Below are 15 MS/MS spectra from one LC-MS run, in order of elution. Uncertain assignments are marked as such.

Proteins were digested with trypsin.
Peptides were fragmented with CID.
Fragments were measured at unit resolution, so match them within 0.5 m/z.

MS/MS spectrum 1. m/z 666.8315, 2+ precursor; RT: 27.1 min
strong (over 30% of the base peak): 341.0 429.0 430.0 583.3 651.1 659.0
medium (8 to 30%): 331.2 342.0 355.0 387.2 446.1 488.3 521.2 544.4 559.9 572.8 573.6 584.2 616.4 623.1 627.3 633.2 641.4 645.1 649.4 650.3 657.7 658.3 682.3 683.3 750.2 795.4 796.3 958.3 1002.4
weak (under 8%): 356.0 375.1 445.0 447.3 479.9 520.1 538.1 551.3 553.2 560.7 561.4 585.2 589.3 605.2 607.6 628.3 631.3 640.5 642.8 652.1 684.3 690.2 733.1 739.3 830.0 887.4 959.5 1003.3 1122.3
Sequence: TSGEYLVHN(+0.98)GVR (0.99)
Matched peaks: y3 = 331.2; b4 = 375.1; y4 = 446.1; b5-18 = 520.1; b5-17 or b10-18^2 = 521.2; b5 = 538.1; y9^2 = 544.4; y10^2 = 572.8; y5 = 583.3; y5 M+1 = 584.2; y11^2 = 616.4; b6-18 = 633.2; b6 = 651.1; b6 M+1 = 652.1; parent-18^2 = 657.7; y6 = 682.3; y6 M+1 = 683.3; b7 = 750.2; y7 = 795.4; y7 M+1 = 796.3; b8 = 887.4; y8 = 958.3; y8 M+1 = 959.5; b9 = 1002.4; b9 M+1 = 1003.3

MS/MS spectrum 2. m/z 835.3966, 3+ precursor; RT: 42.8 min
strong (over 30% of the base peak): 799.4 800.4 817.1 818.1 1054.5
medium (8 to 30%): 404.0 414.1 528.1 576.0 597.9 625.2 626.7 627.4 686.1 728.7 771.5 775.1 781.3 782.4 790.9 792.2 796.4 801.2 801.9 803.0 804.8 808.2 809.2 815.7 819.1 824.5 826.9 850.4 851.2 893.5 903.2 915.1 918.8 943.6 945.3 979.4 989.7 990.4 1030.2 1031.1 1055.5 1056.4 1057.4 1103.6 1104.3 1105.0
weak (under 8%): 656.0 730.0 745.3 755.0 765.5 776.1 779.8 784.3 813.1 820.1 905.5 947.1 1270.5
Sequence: TPVFTEEVPGENAEGEGMKQPEK at M+1 (0.90) or YHSHSYKHSPSHYYKSPSPSK (0.05)
The evidence is split between these peptides.
Matched peaks for the leading candidate: b13^2 = 686.1; b15^2 = 779.8; y7-18 = 799.4; y7 = 817.1; y16^2 = 850.4; b8 = 903.2; y17^2 = 915.1; y18^2 = 979.4; y19^2 = 1030.2; y20^2 = 1103.6

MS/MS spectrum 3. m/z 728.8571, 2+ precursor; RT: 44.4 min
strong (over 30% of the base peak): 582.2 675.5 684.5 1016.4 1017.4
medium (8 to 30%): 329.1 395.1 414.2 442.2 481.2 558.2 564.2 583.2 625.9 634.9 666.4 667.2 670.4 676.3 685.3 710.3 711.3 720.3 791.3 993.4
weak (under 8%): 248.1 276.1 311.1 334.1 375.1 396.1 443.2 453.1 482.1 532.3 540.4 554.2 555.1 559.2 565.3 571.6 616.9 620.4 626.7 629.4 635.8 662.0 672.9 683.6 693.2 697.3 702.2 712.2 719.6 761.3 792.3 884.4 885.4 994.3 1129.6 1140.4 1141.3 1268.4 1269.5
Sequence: RFVESTAN(+0.98)SFQVA (0.90)
Matched peaks: a2 = 276.1; a3 = 375.1; b4 = 532.3; b11^2 = 634.9; y6 = 666.4; b12-18^2 = 675.5; b12^2 = 684.5; b6-18 = 702.2; b7 = 791.3; b7 M+1 = 792.3; b9 = 993.4; b9 M+1 = 994.3; b10 = 1140.4; b10 M+1 = 1141.3; b11 = 1268.4

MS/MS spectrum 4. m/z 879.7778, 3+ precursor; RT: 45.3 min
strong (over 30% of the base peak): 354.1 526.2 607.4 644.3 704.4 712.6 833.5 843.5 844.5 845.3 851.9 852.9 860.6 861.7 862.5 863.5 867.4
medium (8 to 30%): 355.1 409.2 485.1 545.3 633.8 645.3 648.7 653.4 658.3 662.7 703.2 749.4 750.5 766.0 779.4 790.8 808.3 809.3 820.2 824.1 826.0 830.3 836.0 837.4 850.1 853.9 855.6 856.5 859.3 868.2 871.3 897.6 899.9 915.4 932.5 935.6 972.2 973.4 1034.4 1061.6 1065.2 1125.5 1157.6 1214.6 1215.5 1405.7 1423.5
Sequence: LEHSVAESVQQGGTPGSGAPSLLETGK at M+1 (0.75) or LEHSVAESVQQ(+0.98)GGTPGSGAPSLLETGK (0.10) or another sequence or form (0.15)
Deamidation and a 13C precursor both add about 1 Da.
Matched peaks for the leading candidate: y13^2 = 607.4; b14-18^2 = 703.2; b14^2 = 712.6; b7 = 766.0; b8 = 852.9; b8 M+1 = 853.9; b18^2 = 861.7; y9 = 915.4; y20^2 = 935.6; y10 = 972.2; b14 = 1423.5

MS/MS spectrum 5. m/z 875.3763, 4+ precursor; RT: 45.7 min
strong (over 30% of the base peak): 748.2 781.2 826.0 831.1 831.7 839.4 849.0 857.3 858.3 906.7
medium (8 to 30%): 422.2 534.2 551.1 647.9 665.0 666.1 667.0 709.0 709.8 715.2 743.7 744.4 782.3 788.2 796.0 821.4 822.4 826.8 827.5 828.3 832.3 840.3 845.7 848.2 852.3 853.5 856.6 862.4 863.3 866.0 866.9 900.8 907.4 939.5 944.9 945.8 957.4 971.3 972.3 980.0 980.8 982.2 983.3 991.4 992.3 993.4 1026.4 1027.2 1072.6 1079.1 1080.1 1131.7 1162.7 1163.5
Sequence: STEHLPMEGHNDNQAPSITTVDNEVDDEC(+57.02)SR at M+1 (0.85) or another sequence or form (0.15)
Matched peaks: y3 = 422.2; y4-17 = 534.2; y4 = 551.1; y5 = 666.1; y6 = 781.2; y6 M+1 = 782.3; b14^2 = 796.0; b15^2 = 831.7; y22^3 = 839.4; b25^3 = 906.7; b8-18 = 907.4; b18^2 = 980.0; y8-18 = 991.4; y8-18 M+1 = 992.3

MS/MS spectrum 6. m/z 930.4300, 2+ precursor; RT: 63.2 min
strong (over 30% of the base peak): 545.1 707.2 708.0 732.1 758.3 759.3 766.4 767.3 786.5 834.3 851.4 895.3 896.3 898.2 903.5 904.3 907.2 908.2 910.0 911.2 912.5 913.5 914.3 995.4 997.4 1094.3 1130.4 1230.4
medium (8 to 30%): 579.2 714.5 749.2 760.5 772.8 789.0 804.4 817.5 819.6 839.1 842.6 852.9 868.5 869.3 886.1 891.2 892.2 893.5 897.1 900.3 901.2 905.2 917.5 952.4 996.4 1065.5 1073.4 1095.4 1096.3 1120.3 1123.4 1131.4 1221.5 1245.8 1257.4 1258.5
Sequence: SAEN(+0.98)SLYVVEGMQFER (0.90)
Matched peaks: y4 = 579.2; b7-17 or y6-18 = 749.2; b7 = 766.4; y6 = 767.3; y14^2 = 851.4; y7 = 896.3; y7 M+1 = 897.1; y8 = 995.4; y8 M+1 = 996.4; y9 = 1094.3; y9 M+1 = 1095.4; y10 = 1257.4; y10 M+1 = 1258.5

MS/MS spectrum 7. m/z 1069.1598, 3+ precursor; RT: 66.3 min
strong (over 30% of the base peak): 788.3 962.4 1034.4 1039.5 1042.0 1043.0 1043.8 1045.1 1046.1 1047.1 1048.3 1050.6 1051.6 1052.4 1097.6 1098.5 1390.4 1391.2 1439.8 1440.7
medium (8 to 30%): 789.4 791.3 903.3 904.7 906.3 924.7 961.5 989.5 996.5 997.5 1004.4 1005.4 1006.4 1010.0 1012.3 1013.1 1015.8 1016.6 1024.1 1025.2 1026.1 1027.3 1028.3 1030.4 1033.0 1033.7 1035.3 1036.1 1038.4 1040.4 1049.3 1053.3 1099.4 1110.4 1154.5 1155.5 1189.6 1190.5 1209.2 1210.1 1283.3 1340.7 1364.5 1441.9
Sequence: VAGVVTNWALVSMNHDTQSC(+57.02)MDPNVMEAK at M+1 (0.90)
Matched peaks: y7 = 788.3; y8 = 903.3; b18^2 = 962.4; y17^2 = 1004.4; y9 = 1034.4; y9 M+1 = 1035.3; y18^2 = 1048.3; y19^2 = 1097.6; y21^2 = 1189.6; b22^2 = 1209.2; b25^2 = 1364.5; y24^2 = 1390.4; y25^2 = 1439.8

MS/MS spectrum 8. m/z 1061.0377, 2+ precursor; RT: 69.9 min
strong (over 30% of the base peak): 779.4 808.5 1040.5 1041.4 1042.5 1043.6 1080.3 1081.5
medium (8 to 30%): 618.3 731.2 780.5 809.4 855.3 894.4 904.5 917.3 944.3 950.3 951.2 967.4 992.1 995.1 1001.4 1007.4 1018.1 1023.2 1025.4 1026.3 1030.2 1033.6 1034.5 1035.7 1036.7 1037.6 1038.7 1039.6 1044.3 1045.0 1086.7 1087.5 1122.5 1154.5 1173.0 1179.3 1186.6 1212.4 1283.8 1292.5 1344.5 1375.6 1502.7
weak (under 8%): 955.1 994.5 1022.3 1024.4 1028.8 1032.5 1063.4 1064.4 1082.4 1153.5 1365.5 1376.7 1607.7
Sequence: GAVGNDPENLLPPDIPSTWK at M+1 (0.60) or another sequence or form (0.40)
Matched peaks: y5 = 618.3; y6 = 731.2; b10-17 = 950.3; b10-17 M+1 = 951.2; b10 = 967.4; y9-18 = 1022.3; y19^2 = 1032.5; y9 = 1040.5; y9 M+1 = 1041.4; b11-17 = 1063.4; b11 = 1080.3; b11 M+1 = 1081.5; y10 = 1153.5; b15 = 1502.7

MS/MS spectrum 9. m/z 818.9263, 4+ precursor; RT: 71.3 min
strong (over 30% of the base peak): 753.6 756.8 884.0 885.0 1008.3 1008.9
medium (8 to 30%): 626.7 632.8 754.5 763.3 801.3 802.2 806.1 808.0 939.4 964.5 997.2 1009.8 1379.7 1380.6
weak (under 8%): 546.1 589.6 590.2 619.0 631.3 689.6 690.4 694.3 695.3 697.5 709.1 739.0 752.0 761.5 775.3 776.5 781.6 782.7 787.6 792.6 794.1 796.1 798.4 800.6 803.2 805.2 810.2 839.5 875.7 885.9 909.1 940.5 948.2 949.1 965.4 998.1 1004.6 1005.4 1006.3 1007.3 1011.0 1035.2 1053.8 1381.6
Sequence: LGLVEC(+57.02)VNHELLQPYPVLYEKPGDYVAR at M+1 (0.45) or another sequence or form (0.55)
Matched peaks: b11^2 = 632.8; b13^2 = 753.6; y16-17^2 or y16-18^2 = 939.4; y16^2 = 948.2; y25^3 = 997.2

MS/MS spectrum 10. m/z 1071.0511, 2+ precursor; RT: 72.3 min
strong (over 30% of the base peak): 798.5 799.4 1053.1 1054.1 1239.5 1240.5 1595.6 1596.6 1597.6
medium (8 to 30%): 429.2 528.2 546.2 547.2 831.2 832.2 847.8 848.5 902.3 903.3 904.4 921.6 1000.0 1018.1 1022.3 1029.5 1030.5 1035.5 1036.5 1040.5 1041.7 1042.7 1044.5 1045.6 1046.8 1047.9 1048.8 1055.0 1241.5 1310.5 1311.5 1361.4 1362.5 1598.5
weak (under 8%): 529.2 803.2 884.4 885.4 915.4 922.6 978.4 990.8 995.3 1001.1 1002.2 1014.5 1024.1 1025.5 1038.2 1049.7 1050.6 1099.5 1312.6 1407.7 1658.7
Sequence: SVLFVPGMAPLNN(+0.98)EDVVNPK (0.50) or SVLFVPGMAPLNNEDVVN(+0.98)PK (0.35) or another sequence or form (0.15)
The doubt is over which residue is modified.
Matched peaks for the leading candidate: b4-18 = 429.2; b5-18 = 528.2; b5 = 546.2; y15^2 = 798.5; a8 = 803.2; b8 = 831.2; b8 M+1 = 832.2; y16^2 = 847.8; b9-18 = 884.4; b9 = 902.3; b9 M+1 = 903.3; y8 = 915.4; y17^2 = 921.6; y18^2 = 978.4; y9 = 1029.5; y11 = 1239.5; y12 = 1310.5; y15 = 1595.6; y15 M+1 = 1596.6

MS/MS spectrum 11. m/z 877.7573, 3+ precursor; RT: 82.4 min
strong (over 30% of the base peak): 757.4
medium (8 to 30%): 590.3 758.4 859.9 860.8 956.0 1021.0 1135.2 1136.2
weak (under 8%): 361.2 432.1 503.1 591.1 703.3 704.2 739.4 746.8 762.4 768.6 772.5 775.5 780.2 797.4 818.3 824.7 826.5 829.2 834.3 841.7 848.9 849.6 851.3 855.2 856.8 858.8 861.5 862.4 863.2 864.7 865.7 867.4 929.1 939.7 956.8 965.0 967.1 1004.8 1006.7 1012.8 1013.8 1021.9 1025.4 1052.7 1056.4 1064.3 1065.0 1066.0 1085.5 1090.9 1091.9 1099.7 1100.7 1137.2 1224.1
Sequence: NAGPNMIDIHSTEEFLSALSAAGER at M+1 (0.75) or NAGPN(+0.98)MIDIHSTEEFLSALSAAGER (0.05) or N(+0.98)AGPNMIDIHSTEEFLSALSAAGER (0.05)
Deamidation and a 13C precursor both add about 1 Da.
Matched peaks for the leading candidate: y3 = 361.2; y4 = 432.1; y5 = 503.1; y6 = 590.3; y6 M+1 = 591.1; y7 = 703.3; y8-17 = 757.4; y8-17 M+1 = 758.4; y9 = 861.5; b17^2 = 929.1; y18^2 = 967.1; b19^2 = 1021.0; b22^2 = 1135.2

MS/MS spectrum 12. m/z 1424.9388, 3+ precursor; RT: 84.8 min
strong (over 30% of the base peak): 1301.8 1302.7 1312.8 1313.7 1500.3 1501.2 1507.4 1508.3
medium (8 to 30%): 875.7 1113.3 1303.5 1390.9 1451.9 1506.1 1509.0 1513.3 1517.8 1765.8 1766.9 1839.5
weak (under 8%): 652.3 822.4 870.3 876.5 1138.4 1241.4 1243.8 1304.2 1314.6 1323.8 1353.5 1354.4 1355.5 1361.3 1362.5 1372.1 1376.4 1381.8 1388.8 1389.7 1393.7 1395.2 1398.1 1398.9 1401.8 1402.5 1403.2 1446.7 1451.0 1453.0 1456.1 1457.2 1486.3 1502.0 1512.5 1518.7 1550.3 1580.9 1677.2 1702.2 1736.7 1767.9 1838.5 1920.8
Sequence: EGVMEFLLMNHPLDC(+57.02)PIC(+57.02)DQGGEC(+57.02)DLQDQSMAFGSDR at M+1 (0.55) or another sequence or form (0.45)
Matched peaks: y6 = 652.3; y22^2 = 1243.8; b11 = 1301.8; b12 = 1398.9; b24^2 = 1402.5; y26^2 = 1486.3; b26-18^2 = 1507.4; y29^2 = 1677.2

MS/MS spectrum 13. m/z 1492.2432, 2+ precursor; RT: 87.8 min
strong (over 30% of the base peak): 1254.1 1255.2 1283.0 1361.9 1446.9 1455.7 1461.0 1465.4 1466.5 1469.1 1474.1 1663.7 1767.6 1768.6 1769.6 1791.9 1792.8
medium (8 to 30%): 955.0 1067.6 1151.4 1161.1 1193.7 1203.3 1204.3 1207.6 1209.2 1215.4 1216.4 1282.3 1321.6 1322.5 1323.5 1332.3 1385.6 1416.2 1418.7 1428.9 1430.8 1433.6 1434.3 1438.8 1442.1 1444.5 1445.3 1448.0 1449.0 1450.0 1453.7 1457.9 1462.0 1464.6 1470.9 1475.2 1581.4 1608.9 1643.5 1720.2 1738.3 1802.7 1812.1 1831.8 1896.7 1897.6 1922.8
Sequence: IFSQPDVVAEEPWYGIEQEYTLLQK at M+1 (0.45) or another sequence or form (0.55)
Matched peaks: y9 = 1151.4; b11 = 1215.4; y21^2 = 1254.1; y11 = 1321.6; y23^2 = 1361.9; y14 = 1767.6; b16 = 1831.8

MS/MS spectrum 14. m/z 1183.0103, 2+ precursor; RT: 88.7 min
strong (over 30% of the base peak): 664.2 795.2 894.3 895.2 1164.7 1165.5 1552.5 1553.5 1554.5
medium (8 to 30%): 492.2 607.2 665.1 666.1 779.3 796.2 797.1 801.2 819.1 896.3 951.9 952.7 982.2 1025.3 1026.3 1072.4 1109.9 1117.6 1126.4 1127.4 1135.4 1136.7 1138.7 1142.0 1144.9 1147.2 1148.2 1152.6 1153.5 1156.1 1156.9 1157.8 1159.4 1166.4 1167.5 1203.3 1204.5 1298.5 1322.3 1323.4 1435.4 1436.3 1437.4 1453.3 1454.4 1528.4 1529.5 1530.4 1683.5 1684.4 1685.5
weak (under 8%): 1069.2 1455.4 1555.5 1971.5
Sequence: C(+57.02)SDVSSTVDASLTM(+15.99)VMGDDMVK at M+1 (0.60) or another sequence or form (0.40)
Matched peaks: y4 = 492.2; y5 = 607.2; y6 = 664.2; y6 M+1 = 665.1; y7 = 795.2; y7 M+1 = 796.2; y8 = 894.3; y8 M+1 = 895.2; y18^2 = 951.9; b12-18 = 1204.5; y14 = 1528.4

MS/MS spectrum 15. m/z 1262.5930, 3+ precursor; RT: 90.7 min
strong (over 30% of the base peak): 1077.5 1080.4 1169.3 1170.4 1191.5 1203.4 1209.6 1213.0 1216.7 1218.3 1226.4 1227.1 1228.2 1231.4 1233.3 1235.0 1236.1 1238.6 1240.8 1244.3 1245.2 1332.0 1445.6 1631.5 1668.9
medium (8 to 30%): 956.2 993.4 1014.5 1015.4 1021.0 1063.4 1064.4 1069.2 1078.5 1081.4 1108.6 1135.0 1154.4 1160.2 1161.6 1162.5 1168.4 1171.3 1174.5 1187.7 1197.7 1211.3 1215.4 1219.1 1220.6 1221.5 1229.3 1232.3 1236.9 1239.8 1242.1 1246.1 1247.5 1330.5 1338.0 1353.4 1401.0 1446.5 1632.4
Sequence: LGYQC(+57.02)PDHVNPAEFLADLISVDYSSSDTIQSSQK at M+1 (0.60) or another sequence or form (0.40)
Matched peaks: y9 = 993.4; b18^2 = 1021.0; y10-17 = 1063.4; b19^2 = 1077.5; y10 = 1080.4; y10 M+1 = 1081.4; y30^3 = 1108.6; b21-18^2 = 1161.6; y12 = 1330.5; b24^2 = 1353.4; y13 = 1445.6; y13 M+1 = 1446.5; y15 = 1631.5; y15 M+1 = 1632.4; b30^2 = 1668.9